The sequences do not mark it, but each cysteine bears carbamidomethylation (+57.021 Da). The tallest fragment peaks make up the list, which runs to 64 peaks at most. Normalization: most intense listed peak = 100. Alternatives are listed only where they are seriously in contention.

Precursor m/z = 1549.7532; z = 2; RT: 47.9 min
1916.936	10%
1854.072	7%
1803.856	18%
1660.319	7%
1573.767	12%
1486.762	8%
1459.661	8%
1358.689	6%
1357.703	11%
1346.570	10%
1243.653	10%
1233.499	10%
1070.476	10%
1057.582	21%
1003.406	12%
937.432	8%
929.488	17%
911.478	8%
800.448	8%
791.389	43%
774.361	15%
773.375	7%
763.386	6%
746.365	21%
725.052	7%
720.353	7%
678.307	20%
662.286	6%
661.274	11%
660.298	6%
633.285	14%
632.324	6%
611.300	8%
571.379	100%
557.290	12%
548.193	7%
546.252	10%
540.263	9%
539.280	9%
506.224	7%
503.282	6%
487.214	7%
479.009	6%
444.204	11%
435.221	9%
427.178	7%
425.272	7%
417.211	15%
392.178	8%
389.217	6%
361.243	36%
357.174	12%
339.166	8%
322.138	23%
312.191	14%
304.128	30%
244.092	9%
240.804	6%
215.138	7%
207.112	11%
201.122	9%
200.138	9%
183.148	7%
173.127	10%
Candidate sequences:
1. AYSLENIYDLITESENWKENDPITLK [99%]
Modifications: none
Molecular formula: C139H212N32O48
Monoisotopic mass: 3097.5132 Da
Error: -6.9 ppm
Matched intensity: 71%
Bonds covered: 14 of 25
From protein: Peptidase family M61 domain protein (Fjoh_2360, A5FHC7)
Taxon: Flavobacterium johnsoniae
Observed mass: 3097.492 Da
Stretches of unproven order: A1-S3, E5-N6, Y8-L10, T12-E13, S14-E15, N20-D21, P22-I23, T24-K26
Annotation:
* 173.127 = SL-CO internal
* 201.122 = SL internal
* 207.112 = a2+
* 215.138 = IT internal
* 244.092 = EN internal
* 304.128 = b3-H2O+
* 312.191 = PIT internal
* 322.138 = b3+
* 339.166 = LEN-H2O internal
* 357.174 = LEN internal
* 361.243 = y3+
* 392.178 = IYD internal
* 417.211 = b4-H2O+
* 425.272 = PITL internal
* 435.221 = b4+
* 444.204 = SLEN internal
* 487.214 = KEND internal
* 506.224 = NIYD internal
* 546.252 = b5-H2O+
* 571.379 = y5+
* 660.298 = b6-H2O+
* 661.274 = b6-NH3+
* 678.307 = b6+
* 773.375 = b7-H2O+
* 774.361 = b7-NH3+
* 791.389 = b7+
* 800.448 = y7+
* 911.478 = y8-H2O+
* 929.488 = y8+
* 937.432 = b8-NH3+
* 1057.582 = y9+
* 1243.653 = y10+
* 1357.703 = y11+
* 1573.767 = y13+
* 1803.856 = y15+
* 1916.936 = y16+

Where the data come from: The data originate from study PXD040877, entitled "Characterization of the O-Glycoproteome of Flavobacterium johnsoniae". Sample: Flavobacterium johnsoniae UW101. Conditions of this sample: strain: UW101; material: soluble fraction; extract: SDS-PAGE gel bands, trypsin digest. The protease here was trypsin. Instrument: Orbitrap Fusion Lumos.